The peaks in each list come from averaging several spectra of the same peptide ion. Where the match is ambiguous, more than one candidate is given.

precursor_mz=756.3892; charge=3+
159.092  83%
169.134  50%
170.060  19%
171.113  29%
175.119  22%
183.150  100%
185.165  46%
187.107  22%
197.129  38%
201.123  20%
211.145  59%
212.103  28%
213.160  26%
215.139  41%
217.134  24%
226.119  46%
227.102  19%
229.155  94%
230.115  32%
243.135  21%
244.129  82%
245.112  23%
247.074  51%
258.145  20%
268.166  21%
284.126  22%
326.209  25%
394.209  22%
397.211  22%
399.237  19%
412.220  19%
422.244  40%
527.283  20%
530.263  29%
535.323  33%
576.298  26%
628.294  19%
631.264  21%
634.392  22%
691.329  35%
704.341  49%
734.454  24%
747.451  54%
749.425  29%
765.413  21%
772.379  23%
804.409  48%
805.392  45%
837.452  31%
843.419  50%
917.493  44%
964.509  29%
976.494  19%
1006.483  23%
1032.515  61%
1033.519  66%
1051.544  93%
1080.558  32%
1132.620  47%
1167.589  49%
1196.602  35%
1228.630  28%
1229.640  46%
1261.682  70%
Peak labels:
* 422.244 = y3
* 535.323 = y4
* 268.166 = y4^2+
* 634.392 = y5
* 749.425 = y6
* 964.509 = y8
* 1051.544 = y9
* 1261.682 = y11
* 213.160 = b2
* 399.237 = b3
* 772.379 = b6
* 843.419 = b7
* 1006.483 = b8
* 258.145 = y2-NH3
* 1033.519 = y9-H2O
* 185.165 = a2
* 628.294 = int PISSQD
* 159.092 = immonium W
Match: IVWMQNAYPISSQDVLFQK, high
Modified residues: none
Elemental formula: C105H159N25O29S
Monoisotopic mass: 2266.1456 Da
Residues whose order the peaks leave open: I1-V2, M4-N6, P9-I10, S12-Q13, F17-K19

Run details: This sample is of Escherichia coli origin. Ion dissociation was performed by HCD.